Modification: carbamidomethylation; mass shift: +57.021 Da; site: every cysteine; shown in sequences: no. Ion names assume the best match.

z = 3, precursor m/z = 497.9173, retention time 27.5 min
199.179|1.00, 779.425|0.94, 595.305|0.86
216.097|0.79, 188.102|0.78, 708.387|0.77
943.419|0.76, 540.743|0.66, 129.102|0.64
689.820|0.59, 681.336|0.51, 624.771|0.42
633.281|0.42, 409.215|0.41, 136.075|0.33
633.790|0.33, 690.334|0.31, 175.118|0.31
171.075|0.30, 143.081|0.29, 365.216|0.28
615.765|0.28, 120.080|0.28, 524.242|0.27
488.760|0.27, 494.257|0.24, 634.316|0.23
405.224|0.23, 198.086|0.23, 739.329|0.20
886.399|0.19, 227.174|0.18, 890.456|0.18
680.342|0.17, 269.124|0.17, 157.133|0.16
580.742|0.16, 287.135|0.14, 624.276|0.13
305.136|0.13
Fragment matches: 120.080 [imm(F)] | 136.075 [imm(Y)] | 175.118 [y1] | 199.179 [a2] | 227.174 [b2] | 409.215 [y3] | 524.242 [y4] | 540.743 [y9(2+)] | 624.276 [y11-H2O(2+)] | 624.771 [y11-NH3(2+)] | 633.281 [y11(2+)] | 689.820 [y12(2+)] | 739.329 [y6] | 886.399 [y7] | 943.419 [y8]
Putative peptide: LLANHGFNTDAYR
Posterior probability: 99%
Modifications: none
Theoretical neutral mass: 1490.7266 Da
Precursor mass error: +2.3 ppm
Backbone bonds with an ion: 9 of 12
From protein: Protein transport protein sec16 (sec-16a.2, H2KZQ8)
Position in protein: 1233-1245
Protein's organism: Caenorhabditis elegans
Residues whose order the peaks leave open: A3-N4, N8-T9, A11-Y12

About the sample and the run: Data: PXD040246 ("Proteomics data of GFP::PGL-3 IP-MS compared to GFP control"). The sample material stems from Caenorhabditis elegans. Immunoprecipitation-mass spectrometry was used to identify protein components of PGL granules in heat-stressed Caenorhabditis elegans embryos. GFP::PGL-3 was pulled down with GFP-Trap beads from extracts of embryos grown at 26 °C and compared with a GFP-only control pull-down. Conditions of this sample: material: embryos; treatment: heat stress (26 °C); extract: GFP-Trap immunoprecipitation. Protease for the digest: trypsin. The mass spectrometer used was Orbitrap Exploris 480, with HCD as the fragmentation method.